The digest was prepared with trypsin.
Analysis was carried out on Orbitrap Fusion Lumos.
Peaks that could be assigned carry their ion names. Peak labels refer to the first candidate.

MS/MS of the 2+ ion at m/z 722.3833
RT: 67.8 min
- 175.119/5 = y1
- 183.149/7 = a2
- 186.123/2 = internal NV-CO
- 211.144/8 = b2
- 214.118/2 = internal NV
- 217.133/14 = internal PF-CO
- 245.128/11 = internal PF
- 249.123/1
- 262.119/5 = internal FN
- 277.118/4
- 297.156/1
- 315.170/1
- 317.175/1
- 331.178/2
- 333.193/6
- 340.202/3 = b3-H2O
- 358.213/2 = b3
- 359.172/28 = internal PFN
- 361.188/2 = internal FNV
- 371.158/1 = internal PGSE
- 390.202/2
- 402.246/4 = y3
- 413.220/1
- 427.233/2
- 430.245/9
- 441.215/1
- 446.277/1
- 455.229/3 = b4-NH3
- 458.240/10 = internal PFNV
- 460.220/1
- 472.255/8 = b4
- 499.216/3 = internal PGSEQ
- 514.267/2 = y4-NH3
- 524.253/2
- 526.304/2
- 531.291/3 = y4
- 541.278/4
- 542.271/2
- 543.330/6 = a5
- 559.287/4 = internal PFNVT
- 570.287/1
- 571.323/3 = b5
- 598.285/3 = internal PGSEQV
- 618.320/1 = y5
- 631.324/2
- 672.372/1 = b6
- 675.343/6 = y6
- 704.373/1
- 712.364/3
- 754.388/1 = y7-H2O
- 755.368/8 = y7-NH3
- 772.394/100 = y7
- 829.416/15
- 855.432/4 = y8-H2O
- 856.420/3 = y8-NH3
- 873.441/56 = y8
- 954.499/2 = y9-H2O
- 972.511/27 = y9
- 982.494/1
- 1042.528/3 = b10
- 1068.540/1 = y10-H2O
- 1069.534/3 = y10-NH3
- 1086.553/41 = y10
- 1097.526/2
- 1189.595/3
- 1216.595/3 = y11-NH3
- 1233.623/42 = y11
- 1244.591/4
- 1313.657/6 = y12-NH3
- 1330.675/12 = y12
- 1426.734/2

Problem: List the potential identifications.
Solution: IPFNVTPGSEQVR
Confidence: 99%
Other candidates: none

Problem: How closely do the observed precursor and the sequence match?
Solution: The m/z calculates to 722.3832, so the error is +0.2 ppm.

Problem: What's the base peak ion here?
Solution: At m/z 772.394: y7, corresponding to the last 7 residues (PGSEQVR), charge 1+.

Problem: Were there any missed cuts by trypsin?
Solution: Missed cleavages: none.